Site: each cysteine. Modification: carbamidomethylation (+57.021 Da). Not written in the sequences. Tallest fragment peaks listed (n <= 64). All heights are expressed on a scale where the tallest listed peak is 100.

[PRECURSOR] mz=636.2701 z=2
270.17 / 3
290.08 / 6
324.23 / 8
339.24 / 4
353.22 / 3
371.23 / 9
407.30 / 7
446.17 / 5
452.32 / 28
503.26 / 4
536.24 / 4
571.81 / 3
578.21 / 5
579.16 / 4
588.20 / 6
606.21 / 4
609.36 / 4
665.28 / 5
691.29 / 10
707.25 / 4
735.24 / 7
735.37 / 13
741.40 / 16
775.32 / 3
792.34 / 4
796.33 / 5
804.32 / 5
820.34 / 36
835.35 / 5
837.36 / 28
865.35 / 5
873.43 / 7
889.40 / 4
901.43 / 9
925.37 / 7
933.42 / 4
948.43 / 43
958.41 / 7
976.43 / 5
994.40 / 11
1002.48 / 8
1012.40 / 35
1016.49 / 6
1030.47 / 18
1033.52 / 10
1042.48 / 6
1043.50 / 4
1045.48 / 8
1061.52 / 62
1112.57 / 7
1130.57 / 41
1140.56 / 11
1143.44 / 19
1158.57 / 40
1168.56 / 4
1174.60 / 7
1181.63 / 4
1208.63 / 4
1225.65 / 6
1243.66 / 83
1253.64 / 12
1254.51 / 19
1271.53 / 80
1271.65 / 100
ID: KMSEMEEEMK [very likely]
Modifications: none | Formula: C50H86N12O20S3 | Calculated mass: 1270.5243 Da | Explained intensity: 18% | Bonds covered: 8 of 9 | Observed mass: 1270.526 Da
Annotated peaks: 536.24 = y4; 665.28 = y5; 796.33 = y6; 865.35 = b7; 925.37 = y7; 994.40 = b8; 1012.40 = y8; 1143.44 = y9; 1271.53 = prec

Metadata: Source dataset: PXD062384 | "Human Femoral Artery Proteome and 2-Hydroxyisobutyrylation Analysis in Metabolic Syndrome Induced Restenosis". The sample under study is from Homo sapiens. The proteins had been digested by trypsin. What were the spectra measured on? timsTOF Pro. The peak lists were processed by MaxQuant, which moves fragments of known charge to their 1+ m/z.